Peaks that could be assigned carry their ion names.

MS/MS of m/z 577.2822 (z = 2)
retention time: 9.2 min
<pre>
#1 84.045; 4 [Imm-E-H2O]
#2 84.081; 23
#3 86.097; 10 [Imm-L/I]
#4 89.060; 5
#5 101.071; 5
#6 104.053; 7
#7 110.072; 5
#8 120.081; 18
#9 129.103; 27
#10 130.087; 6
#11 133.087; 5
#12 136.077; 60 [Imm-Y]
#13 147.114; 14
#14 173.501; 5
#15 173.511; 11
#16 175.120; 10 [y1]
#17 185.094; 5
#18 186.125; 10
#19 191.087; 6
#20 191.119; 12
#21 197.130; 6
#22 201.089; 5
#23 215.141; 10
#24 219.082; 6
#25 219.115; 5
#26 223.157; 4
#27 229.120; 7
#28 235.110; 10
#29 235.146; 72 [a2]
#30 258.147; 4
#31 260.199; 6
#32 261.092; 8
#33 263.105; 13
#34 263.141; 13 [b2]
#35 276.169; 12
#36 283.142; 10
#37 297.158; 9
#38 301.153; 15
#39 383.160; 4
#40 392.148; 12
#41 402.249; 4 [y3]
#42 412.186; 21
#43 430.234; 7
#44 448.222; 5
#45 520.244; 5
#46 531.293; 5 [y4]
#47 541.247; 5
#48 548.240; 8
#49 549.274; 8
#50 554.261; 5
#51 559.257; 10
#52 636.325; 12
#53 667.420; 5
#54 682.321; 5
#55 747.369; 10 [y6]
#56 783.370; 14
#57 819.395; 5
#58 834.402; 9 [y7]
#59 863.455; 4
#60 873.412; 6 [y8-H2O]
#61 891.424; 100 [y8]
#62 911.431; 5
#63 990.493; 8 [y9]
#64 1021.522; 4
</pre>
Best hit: YVGSSEENIR
Assignment confidence: 99%
PTMs: none | Calculated monoisotopic mass: 1152.5411 Da | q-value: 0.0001 | Protein: Vesicular-fusion protein SEC18 (SEC18, P18759) | Position in protein: 315-324 | Taxon: Saccharomyces cerevisiae | Order taken from the database: S5-E6, N8-I9

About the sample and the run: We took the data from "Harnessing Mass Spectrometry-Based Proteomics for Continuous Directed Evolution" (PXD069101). Organism(s): Saccharomyces cerevisiae. The sample: method: nano C18 LC, Orbitrap Fusion DDA, label-free. The digest was prepared with trypsin. The method of fragmentation was HCD.